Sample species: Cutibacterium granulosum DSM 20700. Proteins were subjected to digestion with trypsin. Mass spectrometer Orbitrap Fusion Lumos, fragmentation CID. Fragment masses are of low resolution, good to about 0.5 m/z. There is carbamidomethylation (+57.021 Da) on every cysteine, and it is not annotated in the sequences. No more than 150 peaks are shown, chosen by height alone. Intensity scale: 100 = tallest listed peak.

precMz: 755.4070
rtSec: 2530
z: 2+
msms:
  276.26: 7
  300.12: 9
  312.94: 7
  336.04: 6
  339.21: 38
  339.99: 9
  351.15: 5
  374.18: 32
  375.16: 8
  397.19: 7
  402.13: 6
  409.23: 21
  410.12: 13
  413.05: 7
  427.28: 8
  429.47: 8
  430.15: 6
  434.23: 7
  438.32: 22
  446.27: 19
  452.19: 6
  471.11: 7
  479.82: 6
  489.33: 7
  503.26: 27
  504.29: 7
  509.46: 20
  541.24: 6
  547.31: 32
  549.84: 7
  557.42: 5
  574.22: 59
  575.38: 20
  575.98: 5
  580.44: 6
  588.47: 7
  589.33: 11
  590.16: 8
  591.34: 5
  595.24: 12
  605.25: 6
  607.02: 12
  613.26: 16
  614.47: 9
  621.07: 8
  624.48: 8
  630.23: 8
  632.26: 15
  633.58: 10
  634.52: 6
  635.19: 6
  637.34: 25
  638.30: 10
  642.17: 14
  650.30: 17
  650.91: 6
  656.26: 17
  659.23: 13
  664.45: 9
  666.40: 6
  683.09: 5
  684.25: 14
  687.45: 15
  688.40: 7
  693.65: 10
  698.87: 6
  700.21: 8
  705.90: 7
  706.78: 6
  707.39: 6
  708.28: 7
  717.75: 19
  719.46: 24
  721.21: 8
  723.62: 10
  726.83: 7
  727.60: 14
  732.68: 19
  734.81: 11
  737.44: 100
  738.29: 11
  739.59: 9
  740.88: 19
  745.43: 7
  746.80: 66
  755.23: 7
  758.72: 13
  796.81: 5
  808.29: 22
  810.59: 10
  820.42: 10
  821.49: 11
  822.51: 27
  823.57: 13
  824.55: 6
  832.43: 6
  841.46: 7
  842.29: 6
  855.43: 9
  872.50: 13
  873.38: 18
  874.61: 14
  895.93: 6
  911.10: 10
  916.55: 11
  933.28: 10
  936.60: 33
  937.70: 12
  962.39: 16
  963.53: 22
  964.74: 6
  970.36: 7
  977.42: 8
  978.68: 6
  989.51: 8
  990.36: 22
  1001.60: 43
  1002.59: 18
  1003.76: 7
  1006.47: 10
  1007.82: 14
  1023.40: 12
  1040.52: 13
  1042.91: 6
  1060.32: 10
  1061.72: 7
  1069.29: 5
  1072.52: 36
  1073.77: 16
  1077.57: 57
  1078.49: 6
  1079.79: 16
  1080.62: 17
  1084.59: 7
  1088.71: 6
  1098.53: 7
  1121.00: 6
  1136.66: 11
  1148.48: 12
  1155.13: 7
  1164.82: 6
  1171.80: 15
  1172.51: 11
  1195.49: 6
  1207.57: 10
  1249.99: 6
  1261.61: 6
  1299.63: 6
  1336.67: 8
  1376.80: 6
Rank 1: PIQVAQDAIAEAQR
Assignment confidence: almost certain
Mods: none
Calculated mass: 1508.7947 Da
Backbone bonds with an ion: 10 of 13
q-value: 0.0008
Taxon: Cutibacterium granulosum
Peptide ends: one end was not made by the enzyme
Annotated peaks: 339.21 b3, 374.18 y3, 375.16 y3 iso1, 438.32 b4, 503.26 y4, 504.29 y4 iso1, 574.22 y5, 575.38 y5 iso1, 637.34 b6, 638.30 b6 iso1, 650.30 y12++, 687.45 y6, 688.40 y6 iso1, 746.80 parent-H2O++, 855.43 y8-H2O, 873.38 y8, 936.60 b9, 937.70 b9 iso1, 989.51 b10-H2O, 1001.60 y9, 1002.59 y9 iso1, 1072.52 y10, 1136.66 b11, 1207.57 b12, 1299.63 y12